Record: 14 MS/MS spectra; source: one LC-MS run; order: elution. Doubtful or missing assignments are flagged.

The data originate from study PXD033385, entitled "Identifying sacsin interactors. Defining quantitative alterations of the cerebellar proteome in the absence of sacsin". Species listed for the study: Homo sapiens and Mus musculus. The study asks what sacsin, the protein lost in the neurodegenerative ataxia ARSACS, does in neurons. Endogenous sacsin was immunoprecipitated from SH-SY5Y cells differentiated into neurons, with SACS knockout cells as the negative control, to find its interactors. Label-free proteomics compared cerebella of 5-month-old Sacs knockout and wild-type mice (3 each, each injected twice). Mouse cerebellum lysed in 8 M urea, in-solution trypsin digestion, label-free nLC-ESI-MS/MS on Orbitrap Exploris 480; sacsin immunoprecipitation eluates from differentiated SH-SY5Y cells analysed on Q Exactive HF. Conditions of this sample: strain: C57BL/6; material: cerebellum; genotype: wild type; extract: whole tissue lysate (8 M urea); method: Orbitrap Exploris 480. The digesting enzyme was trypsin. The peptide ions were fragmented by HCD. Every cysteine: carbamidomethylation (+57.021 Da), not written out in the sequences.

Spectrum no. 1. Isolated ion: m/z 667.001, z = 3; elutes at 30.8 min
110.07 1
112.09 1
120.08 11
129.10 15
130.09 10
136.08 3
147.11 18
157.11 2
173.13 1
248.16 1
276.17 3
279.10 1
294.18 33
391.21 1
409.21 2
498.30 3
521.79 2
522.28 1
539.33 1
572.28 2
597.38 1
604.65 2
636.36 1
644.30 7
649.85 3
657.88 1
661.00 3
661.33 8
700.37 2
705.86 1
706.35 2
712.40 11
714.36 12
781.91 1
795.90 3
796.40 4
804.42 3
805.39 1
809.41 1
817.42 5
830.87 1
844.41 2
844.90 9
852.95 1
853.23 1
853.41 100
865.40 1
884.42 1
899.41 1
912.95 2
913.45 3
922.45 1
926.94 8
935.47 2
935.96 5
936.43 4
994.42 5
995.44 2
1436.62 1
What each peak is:
112.09 imm R-NH3
120.08 imm F
129.10 y1-H2O
130.09 y1-NH3
136.08 imm Y
147.11 y1
276.17 y2-H2O
279.10 int. YD
294.18 y2
391.21 b7-H2O^2+
409.21 y3
498.30 b4
521.79 b9^2+
572.28 y4
597.38 b5
644.30 y10^2+
649.85 b11^2+
661.00 parent-H2O^3+
661.33 parent-NH3^3+
705.86 b12-NH3^2+
712.40 b6
714.36 b12^2+
795.90 b13^2+
796.40 b13^2+ M+1
844.41 b14-H2O^2+
844.90 b14-NH3^2+
853.41 b14^2+
865.40 y14^2+
912.95 y15-H2O^2+
913.45 y15-NH3^2+
926.94 b15^2+
Putative peptide: RLVEVDSSRQQEYDFK
Match confidence: very high, 99%
Other possibilities: none
Chemical formula: C86H135N25O30 | Calculated mass: 1997.9807 Da

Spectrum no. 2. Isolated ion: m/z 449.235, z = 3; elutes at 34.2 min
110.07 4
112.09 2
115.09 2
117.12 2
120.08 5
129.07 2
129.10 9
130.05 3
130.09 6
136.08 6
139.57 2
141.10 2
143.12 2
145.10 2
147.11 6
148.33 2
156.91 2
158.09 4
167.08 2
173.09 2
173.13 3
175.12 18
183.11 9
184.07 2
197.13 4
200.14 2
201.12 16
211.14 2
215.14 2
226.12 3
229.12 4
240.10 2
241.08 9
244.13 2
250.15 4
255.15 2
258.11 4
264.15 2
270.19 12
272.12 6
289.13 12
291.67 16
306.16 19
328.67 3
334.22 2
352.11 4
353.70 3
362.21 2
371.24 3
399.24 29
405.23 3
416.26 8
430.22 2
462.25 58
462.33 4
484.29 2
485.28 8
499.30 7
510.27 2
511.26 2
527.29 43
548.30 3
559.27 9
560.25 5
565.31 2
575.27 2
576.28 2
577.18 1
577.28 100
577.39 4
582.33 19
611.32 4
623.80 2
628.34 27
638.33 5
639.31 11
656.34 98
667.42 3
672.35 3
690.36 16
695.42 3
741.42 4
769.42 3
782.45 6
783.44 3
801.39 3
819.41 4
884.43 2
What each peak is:
112.09 imm R-NH3
158.09 y1-NH3
175.12 y1
201.12 int. ID-CO
229.12 int. ID
240.10 int. EQ-H2O
255.15 b4-H2O^2+
258.11 int. EQ
264.15 b4^2+
270.19 b2
272.12 int. DGV
289.13 y2-NH3
306.16 y2
328.67 b5^2+
371.24 a3
399.24 b3
405.23 y3
462.25 y4
499.30 a4
510.27 b4-NH3
527.29 b4
559.27 y5-H2O
560.25 y5-NH3
577.28 y5
628.34 a5
638.33 b5-H2O
639.31 b5-NH3
656.34 b5
672.35 y6-H2O
690.36 y6
741.42 a6
769.42 b6
801.39 y7-H2O
819.41 y7
Putative peptide: RLEQEIDGVMR
Match confidence: very high, 99%
Other possibilities: none
Chemical formula: C55H96N18O19S | Calculated mass: 1344.6820 Da

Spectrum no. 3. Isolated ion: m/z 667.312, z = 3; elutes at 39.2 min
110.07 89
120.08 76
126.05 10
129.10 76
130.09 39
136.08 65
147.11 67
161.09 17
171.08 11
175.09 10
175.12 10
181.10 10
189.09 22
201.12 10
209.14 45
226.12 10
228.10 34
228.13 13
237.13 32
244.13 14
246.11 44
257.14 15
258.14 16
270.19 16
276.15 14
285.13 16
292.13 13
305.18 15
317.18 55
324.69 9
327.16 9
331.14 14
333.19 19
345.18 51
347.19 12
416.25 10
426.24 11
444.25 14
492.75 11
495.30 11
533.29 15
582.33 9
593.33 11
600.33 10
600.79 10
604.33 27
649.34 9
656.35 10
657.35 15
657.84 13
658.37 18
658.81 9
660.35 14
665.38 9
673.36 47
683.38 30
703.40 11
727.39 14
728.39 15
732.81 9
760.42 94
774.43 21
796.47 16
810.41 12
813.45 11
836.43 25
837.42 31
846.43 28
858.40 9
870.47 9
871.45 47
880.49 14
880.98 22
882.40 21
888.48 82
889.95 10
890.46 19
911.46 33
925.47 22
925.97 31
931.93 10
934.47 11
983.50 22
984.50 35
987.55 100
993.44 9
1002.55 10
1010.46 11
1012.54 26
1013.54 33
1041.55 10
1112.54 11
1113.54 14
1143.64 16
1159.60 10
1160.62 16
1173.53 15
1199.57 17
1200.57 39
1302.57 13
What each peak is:
110.07 imm H
120.08 imm F
129.10 y1-H2O
130.09 y1-NH3
136.08 imm Y
147.11 y1
257.14 a2
258.14 y2-H2O
276.15 y2
285.13 b2
593.33 y5
732.81 b12^2+
858.40 y14^2+
882.40 y7
931.93 y15^2+
993.44 y8-NH3
1010.46 y8
1173.53 y9
1302.57 y10
Putative peptide: HFADKVEYQCEGFLEK
Match confidence: very high, 99%
Other possibilities: none
Chemical formula: C90H130N22O28S | Calculated mass: 1998.9146 Da

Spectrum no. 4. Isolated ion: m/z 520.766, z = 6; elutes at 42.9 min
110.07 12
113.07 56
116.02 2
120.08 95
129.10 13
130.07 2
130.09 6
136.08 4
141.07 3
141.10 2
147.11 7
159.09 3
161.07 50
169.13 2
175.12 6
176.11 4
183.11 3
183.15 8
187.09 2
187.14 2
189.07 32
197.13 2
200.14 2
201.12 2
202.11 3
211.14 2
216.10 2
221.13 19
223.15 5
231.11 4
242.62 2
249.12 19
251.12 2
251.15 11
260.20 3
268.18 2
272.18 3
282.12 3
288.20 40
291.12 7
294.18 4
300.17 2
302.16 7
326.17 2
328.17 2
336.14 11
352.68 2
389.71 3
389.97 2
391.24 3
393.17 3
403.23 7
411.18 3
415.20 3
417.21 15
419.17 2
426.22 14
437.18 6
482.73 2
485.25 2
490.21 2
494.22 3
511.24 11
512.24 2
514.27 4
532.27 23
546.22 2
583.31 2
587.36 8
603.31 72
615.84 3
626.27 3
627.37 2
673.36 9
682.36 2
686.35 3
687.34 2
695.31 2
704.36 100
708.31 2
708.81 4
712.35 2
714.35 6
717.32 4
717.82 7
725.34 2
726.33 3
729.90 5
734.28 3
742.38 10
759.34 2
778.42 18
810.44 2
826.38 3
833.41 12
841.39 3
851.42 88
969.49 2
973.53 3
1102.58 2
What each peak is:
110.07 imm H
129.10 y1-H2O
130.09 y1-NH3
147.11 y1
159.09 imm W
223.15 a2
251.15 b2
260.20 y2
294.18 y5^2+
391.24 y3
393.17 b3-H2O
411.18 b3
494.22 b4-H2O
587.36 y5
615.84 y10^2+
626.27 b5
673.36 y11^2+
717.32 b12-H2O^2+
717.82 b12-NH3^2+
726.33 b12^2+
729.90 y12^2+
778.42 y13^2+
973.53 y8
1102.58 y9
Putative peptide: HLCTNTWVHSTNIPIDKEEEKPVMLK
Match confidence: high, 90%
Other possibilities: none
Chemical formula: C137H219N37O42S2 | Calculated mass: 3118.5580 Da
Probably mixed in: GMFTAEDLR/2 at m/z 520.25, with y1 175.12, b2 189.07, y2 288.20, b3 336.14, y3 403.23, b4 437.18, y4 532.27, y5 603.31, y6 704.36, y7 851.42

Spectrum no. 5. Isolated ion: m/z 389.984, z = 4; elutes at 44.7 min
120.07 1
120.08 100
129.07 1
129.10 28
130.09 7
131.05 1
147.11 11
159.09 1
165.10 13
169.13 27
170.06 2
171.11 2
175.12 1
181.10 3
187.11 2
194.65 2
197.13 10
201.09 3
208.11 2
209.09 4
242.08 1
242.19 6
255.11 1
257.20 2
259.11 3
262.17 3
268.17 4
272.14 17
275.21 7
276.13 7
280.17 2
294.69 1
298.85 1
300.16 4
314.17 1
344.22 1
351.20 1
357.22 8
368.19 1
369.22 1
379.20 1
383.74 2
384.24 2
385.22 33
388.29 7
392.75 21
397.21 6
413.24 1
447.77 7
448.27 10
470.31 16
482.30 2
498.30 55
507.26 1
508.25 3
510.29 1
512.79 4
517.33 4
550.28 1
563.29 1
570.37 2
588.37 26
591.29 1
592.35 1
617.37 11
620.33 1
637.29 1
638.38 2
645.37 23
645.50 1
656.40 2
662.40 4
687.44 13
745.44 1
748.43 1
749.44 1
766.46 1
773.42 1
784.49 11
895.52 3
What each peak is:
120.08 imm F
129.10 y1-H2O
130.09 y1-NH3
147.11 y1
169.13 int. PV-CO
171.11 int. VA
194.65 y3^2+
197.13 int. PV
201.09 int. AE
242.19 int. LK
255.11 b2-NH3
257.20 y2-H2O
262.17 y7^3+
268.17 int. PVA
272.14 b2
275.21 y2
276.13 int. FQ
294.69 y5^2+
300.16 int. VAE
314.17 int. AEL
344.22 y6^2+
357.22 a3
368.19 b3-NH3
383.74 y7-H2O^2+
384.24 y7-NH3^2+
385.22 b3
388.29 y3
392.75 y7^2+
397.21 int. PVAE
413.24 int. VAEL
447.77 y8-H2O^2+
448.27 y8-NH3^2+
470.31 a4
498.30 b4
510.29 int. PVAEL
517.33 y4
570.37 y5-H2O
588.37 y5
617.37 a5
638.38 int. PVAELK
645.37 b5
687.44 y6
745.44 a6
773.42 b6
784.49 y7
895.52 y8-NH3
Putative peptide: RDLLFQPVAELKK
Match confidence: very high, 99%
Other possibilities: none
Chemical formula: C72H121N19O19 | Calculated mass: 1555.9086 Da

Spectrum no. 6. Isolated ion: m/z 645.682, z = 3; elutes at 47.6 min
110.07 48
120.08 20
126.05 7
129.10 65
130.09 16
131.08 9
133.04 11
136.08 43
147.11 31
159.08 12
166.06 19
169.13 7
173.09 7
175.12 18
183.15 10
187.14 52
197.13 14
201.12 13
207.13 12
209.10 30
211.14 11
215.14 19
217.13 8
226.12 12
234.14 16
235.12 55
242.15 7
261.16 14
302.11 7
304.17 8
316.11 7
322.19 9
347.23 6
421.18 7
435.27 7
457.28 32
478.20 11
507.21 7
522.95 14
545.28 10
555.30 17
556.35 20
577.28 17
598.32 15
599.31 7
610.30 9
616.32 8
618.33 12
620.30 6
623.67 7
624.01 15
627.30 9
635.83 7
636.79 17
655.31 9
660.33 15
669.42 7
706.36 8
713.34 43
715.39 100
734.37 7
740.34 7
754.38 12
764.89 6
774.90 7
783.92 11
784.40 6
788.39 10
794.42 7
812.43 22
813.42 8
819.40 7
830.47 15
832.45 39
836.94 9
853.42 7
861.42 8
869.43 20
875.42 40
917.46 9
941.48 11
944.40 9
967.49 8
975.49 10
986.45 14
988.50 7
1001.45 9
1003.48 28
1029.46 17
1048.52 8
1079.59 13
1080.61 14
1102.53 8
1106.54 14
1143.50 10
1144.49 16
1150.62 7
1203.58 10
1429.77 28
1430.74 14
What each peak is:
110.07 imm H
129.10 y1-H2O
130.09 y1-NH3
131.08 y3^2+
133.04 imm C(cam)
147.11 y1
159.08 b2
261.16 y3
421.18 y4
555.30 y15^3+
715.39 y13^2+
774.90 y14-H2O^2+
783.92 y14^2+
819.40 y7
832.45 y15^2+
975.49 y9
1106.54 y10
1429.77 y13
Putative peptide: SAIPHPLIMGVIRECGGK
Match confidence: very high, 99%
Other possibilities: none
Chemical formula: C84H143N25O23S2 | Calculated mass: 1934.0230 Da
Probably mixed in: RFFFDVGCNK/2 at m/z 645.31, with y4 478.20, y5 577.28, b4 598.32, b5 713.34, b7 869.43, b8 1029.46, b9 1143.50

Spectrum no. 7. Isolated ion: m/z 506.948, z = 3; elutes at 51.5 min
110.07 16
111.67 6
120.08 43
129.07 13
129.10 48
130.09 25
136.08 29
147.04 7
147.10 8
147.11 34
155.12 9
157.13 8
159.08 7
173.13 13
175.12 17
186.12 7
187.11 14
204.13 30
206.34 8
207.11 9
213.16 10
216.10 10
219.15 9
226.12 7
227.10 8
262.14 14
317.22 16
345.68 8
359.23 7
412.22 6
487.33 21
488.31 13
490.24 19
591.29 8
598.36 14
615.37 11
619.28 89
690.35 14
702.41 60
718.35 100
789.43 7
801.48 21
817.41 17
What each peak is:
120.08 imm F
129.10 y1-H2O
130.09 y1-NH3
147.11 y1
186.12 y2-H2O
187.11 y2-NH3
204.13 y2
216.10 int. SQ
317.22 y3
487.33 y5
490.24 b4
591.29 a5
598.36 y6-NH3
619.28 b5
702.41 y7
718.35 b6
789.43 a7
801.48 y8
817.41 b7
Putative peptide: ARFDEVVSQGLLGK
Match confidence: very high, 99%
Other possibilities: none
Chemical formula: C67H111N19O21 | Calculated mass: 1517.8202 Da

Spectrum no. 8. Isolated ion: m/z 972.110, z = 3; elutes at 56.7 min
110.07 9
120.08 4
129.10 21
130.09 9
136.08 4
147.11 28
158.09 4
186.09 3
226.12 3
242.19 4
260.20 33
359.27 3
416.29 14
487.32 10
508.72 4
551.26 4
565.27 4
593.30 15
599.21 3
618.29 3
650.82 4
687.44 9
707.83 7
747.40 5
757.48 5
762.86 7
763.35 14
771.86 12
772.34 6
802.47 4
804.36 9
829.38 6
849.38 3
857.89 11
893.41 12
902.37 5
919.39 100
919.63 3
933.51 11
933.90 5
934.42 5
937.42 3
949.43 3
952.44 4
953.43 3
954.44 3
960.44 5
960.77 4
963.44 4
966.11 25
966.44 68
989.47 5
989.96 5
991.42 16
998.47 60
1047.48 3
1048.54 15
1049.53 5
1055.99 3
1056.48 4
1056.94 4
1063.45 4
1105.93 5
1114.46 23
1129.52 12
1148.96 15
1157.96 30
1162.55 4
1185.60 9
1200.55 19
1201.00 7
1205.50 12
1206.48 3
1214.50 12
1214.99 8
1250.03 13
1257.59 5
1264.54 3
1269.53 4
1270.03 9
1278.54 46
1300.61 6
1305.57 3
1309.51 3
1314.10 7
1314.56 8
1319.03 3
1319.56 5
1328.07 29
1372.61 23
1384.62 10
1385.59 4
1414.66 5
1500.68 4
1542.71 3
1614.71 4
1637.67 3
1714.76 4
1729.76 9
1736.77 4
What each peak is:
110.07 imm H
120.08 imm F
129.10 y1-H2O
130.09 y1-NH3
147.11 y1
158.09 a2
186.09 b2
242.19 y2-H2O
260.20 y2
359.27 y3
416.29 y4
487.32 y5
508.72 b9^2+
565.27 b10^2+
593.30 y11^2+
618.29 b5
650.82 y12^2+
687.44 y7
707.83 y13^2+
762.86 y14-H2O^2+
763.35 y14-NH3^2+
771.86 y14^2+
802.47 y8
804.36 b7
829.38 y15^2+
849.38 y16-NH3^2+
857.89 y16^2+
893.41 y17^2+
902.37 b8-NH3
919.39 b8
933.51 y9
933.90 b17^2+
966.11 parent-H2O^3+
966.44 parent-NH3^3+
989.47 y19-H2O^2+
989.96 y19-NH3^2+
991.42 b18^2+
998.47 y19^2+
1047.48 y20-NH3^2+
1048.54 y10
1055.99 y20^2+
1056.94 b19^2+
1105.93 b20-NH3^2+
1114.46 b20^2+
1129.52 b10
1148.96 b21-H2O^2+
1157.96 b21^2+
1185.60 y11
1200.55 b11
1205.50 b22-H2O^2+
1214.50 b22^2+
1250.03 b23^2+
1257.59 b12
1269.53 b24-H2O^2+
1270.03 b24-NH3^2+
1278.54 b24^2+
1300.61 y12
1319.56 b25-NH3^2+
1328.07 b25^2+
1372.61 b13
1384.62 b26^2+
1414.66 y13
1500.68 b14
1542.71 y14
1614.71 b15
1714.76 y16
1729.76 b16
Putative peptide: NAFERGEDPLAGDQNDHDMDSIAGVLK
Match confidence: very high, 99%
Other possibilities: none
Chemical formula: C121H188N36O46S | Calculated mass: 2913.3199 Da

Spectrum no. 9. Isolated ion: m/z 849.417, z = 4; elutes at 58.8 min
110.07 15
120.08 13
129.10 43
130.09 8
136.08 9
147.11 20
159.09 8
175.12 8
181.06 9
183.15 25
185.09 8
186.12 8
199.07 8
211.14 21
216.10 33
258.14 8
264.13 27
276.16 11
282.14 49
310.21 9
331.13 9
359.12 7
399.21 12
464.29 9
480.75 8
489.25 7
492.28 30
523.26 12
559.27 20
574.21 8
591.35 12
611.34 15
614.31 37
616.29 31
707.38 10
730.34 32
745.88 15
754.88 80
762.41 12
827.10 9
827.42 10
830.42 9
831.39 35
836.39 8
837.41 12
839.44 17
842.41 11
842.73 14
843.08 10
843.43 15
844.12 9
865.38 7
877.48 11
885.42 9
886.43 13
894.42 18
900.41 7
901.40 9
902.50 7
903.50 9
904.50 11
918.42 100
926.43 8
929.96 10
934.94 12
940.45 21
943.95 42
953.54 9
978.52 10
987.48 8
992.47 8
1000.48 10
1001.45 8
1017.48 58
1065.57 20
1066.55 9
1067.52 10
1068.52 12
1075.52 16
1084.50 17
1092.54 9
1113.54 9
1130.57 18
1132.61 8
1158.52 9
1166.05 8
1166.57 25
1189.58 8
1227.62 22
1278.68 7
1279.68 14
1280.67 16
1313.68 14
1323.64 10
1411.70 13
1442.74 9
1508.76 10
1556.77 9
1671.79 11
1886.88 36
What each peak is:
110.07 imm H
120.08 imm F
129.10 y1-H2O
130.09 y1-NH3
147.11 y1
183.15 int. PL-CO
185.09 int. PS
199.07 b2-NH3
211.14 int. PL
216.10 b2
258.14 y2-H2O
264.13 int. PPS-H2O
276.16 y2
282.14 int. PPS
310.21 int. PLV
331.13 b3
359.12 int. DGGE
492.28 int. PPSPL
559.27 y5
574.21 b6
591.35 int. PPSPLV
614.31 y12^2+
616.29 y6
730.34 y7
745.88 y15-H2O^2+
754.88 y15^2+
831.39 y8
885.42 b18-H2O^2+
894.42 b18^2+
900.41 y9-H2O
918.42 y9
934.94 b19-H2O^2+
943.95 b19^2+
992.47 b20^2+
1017.48 y10
1075.52 b22-H2O^2+
1084.50 b22^2+
1113.54 y11-NH3
1130.57 y11
1189.58 b24^2+
1227.62 y12
1411.70 y14
1508.76 y15
1886.88 b19
Putative peptide: SQDGGEFTSTGLALASHQVPPSPLVSTNGPGEEK
Match confidence: high, 90%
Other possibilities: none
Chemical formula: C145H228N40O54 | Calculated mass: 3393.6325 Da

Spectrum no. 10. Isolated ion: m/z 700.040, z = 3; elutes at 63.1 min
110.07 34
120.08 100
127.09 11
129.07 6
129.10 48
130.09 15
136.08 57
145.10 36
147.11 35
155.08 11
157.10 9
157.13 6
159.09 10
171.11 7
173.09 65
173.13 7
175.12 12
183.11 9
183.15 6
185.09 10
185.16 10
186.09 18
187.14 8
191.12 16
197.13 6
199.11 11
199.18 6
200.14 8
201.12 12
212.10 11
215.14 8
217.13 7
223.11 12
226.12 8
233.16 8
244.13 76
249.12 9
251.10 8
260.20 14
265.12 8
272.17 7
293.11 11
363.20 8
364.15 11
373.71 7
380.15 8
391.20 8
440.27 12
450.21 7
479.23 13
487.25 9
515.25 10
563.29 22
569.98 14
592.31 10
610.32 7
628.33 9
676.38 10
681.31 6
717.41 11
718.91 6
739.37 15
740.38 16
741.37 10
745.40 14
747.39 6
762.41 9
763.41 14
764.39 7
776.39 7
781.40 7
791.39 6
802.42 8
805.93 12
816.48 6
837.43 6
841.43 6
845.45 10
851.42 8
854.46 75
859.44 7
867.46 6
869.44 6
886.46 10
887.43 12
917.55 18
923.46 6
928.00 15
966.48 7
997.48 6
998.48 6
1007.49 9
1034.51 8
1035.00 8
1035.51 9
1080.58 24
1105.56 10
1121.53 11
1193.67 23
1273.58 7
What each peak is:
120.08 imm F
129.10 y1-H2O
130.09 y1-NH3
136.08 imm Y
145.10 a2
147.11 y1
155.08 b2-H2O
157.10 int. GV
171.11 int. VA
173.09 b2
173.13 int. TV-CO
183.11 int. TV-H2O
185.09 int. PS
200.14 int. AK
201.12 int. TV
226.12 b3-H2O
244.13 b3
260.20 y2
265.12 int. YT
363.20 a4
391.20 b4
515.25 int. PSSSGV
717.41 y6
718.91 y13^2+
762.41 y14^2+
805.93 y15^2+
816.48 y7
845.45 y16-H2O^2+
854.46 y16^2+
887.43 b10-H2O
917.55 y8
928.00 y17^2+
1080.58 y9
1193.67 y10
Putative peptide: TAAFPSSSGVIYTVAKEELK
Match confidence: low, 50%
Other possibilities: TAAFPSSSGVLYTVAKEELK (low, 50%)
These differ only by I and L, which have the same mass.

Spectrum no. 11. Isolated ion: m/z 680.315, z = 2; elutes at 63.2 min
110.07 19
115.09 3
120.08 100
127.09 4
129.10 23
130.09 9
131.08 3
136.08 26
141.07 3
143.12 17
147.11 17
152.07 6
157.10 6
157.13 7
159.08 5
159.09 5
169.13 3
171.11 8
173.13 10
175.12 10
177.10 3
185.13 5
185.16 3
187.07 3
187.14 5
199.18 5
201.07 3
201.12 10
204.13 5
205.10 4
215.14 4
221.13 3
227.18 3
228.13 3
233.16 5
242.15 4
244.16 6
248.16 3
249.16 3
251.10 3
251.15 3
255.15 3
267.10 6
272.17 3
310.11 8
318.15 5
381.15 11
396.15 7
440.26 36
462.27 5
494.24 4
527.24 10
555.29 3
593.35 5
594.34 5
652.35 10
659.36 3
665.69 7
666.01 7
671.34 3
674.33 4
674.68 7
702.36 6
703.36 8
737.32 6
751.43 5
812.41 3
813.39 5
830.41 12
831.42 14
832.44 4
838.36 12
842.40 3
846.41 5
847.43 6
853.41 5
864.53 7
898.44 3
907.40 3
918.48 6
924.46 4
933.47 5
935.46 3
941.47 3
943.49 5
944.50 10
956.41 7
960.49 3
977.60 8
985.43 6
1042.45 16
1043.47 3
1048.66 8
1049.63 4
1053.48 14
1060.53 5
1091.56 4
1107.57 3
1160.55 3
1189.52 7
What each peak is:
129.10 y1-H2O
130.09 y1-NH3
136.08 imm Y
147.11 y1
462.27 b4
924.46 b8
1053.48 b9
Putative peptide: KGYLEM(ox)SVECK
Match confidence: high, 90%
Other possibilities: none
Chemical formula: C57H94N14O20S2 | Calculated mass: 1358.6210 Da

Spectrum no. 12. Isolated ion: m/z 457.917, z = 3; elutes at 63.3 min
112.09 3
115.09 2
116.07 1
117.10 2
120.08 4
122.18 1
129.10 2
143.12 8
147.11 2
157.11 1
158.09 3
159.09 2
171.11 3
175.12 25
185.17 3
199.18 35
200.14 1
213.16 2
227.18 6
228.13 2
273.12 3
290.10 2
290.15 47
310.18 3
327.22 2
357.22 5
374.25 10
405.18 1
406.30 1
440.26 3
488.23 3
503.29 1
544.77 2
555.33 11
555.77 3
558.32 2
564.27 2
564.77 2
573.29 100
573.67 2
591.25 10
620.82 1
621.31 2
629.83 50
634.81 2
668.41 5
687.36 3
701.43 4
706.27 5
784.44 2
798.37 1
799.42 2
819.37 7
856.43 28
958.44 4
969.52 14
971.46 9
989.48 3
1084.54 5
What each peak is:
112.09 imm R-NH3
143.12 int. LG-CO
157.11 y1-H2O
158.09 y1-NH3
159.09 imm W
171.11 int. LG
175.12 y1
199.18 a2
227.18 b2
273.12 y2-NH3
290.15 y2
327.22 int. GIR
405.18 y3
488.23 y7^2+
564.77 y9-NH3^2+
573.29 y9^2+
591.25 y4
620.82 y10-H2O^2+
621.31 y10-NH3^2+
629.83 y10^2+
706.27 y5
819.37 y6
958.44 y7-NH3
Putative peptide: LLGIRLDWDDR
Match confidence: very high, 99%
Other possibilities: none
Chemical formula: C61H98N18O18 | Calculated mass: 1370.7306 Da

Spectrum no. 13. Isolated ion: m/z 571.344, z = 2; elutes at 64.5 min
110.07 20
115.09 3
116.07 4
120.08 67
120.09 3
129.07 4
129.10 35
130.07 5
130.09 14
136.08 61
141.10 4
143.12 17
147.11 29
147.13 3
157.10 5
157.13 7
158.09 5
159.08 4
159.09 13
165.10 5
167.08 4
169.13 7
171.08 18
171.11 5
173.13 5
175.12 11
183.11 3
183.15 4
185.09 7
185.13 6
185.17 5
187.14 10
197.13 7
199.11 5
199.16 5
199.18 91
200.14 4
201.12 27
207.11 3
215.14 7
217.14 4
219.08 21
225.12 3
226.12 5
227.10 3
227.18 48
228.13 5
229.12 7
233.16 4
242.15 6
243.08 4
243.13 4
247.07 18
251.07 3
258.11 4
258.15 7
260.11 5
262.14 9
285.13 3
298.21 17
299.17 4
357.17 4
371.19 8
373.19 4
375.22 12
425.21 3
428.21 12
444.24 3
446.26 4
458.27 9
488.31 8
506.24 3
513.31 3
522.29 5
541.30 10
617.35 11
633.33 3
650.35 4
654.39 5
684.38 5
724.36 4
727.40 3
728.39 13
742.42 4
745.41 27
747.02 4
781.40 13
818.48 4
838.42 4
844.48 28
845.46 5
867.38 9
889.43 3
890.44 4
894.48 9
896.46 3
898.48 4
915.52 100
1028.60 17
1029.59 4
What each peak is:
129.10 y1-H2O
130.09 y1-NH3
143.12 int. AV-CO
147.11 y1
157.13 int. LA-CO
171.11 int. AV
185.13 int. LA
199.18 a2
200.14 int. VQ-CO
201.12 int. LD-CO
215.14 int. EL-CO
225.12 int. EL-H2O
227.18 b2
228.13 int. VQ
229.12 int. LD
243.13 int. EL
258.11 int. QE
262.14 y2
298.21 b3
299.17 int. AVQ
371.19 int. QEL
375.22 y3
428.21 int. AVQE
488.31 y4
617.35 y5
654.39 b6
727.40 y6-H2O
728.39 y6-NH3
745.41 y6
844.48 y7
898.48 y8-NH3
915.52 y8
1028.60 y9
Putative peptide: LLAVQELLDK
Match confidence: very high, 99%
Other possibilities: none
Chemical formula: C52H92N12O16 | Calculated mass: 1140.6754 Da

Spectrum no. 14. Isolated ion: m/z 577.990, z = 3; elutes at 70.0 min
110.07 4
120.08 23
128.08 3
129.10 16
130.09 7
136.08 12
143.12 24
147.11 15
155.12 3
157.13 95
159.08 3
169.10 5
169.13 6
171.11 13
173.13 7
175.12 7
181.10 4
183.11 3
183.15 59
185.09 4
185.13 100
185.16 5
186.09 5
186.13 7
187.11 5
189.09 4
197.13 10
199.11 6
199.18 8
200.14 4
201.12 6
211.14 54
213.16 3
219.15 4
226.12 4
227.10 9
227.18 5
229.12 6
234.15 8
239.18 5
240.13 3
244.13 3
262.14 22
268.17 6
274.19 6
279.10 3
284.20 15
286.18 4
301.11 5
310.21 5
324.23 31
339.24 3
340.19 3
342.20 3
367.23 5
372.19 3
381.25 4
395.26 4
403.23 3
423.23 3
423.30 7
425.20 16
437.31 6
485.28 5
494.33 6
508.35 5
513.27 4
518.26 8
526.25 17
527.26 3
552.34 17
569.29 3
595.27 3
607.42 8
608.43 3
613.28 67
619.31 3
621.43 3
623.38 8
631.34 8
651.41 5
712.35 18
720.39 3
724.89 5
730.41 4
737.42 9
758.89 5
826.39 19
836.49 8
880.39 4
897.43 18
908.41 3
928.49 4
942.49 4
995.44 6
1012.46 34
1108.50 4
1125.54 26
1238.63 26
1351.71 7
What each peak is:
129.10 y1-H2O
130.09 y1-NH3
136.08 imm Y
147.11 y1
157.13 a2
169.10 int. VS-H2O
169.13 int. VP-CO
183.15 int. PI-CO
185.13 b2
185.16 int. IV-CO
186.09 int. AN
187.11 int. VS
189.09 int. ST
197.13 int. VP
199.18 int. IL-CO
201.12 int. LD-CO
211.14 int. PI
213.16 int. IV
227.18 int. IL
229.12 int. LD
244.13 y2-H2O
262.14 y2
279.10 int. YD
284.20 b3
301.11 int. DAN
310.21 int. IVP
324.23 int. PIL
381.25 b4
423.30 int. IVPI
425.20 y3
437.31 int. PILL
494.33 b5
526.25 y4
552.34 int. PILLD
595.27 y5-H2O
607.42 b6
613.28 y5
623.38 int. PILLDA
712.35 y6
724.89 y13^2+
826.39 y7
880.39 y8-NH3
897.43 y8
995.44 y9-NH3
1012.46 y9
1108.50 y10-NH3
1125.54 y10
1238.63 y11
1351.71 y12
Putative peptide: AIVPILLDANVSTYDK
Match confidence: very high, 99%
Other possibilities: none
Chemical formula: C79H130N18O25 | Calculated mass: 1730.9455 Da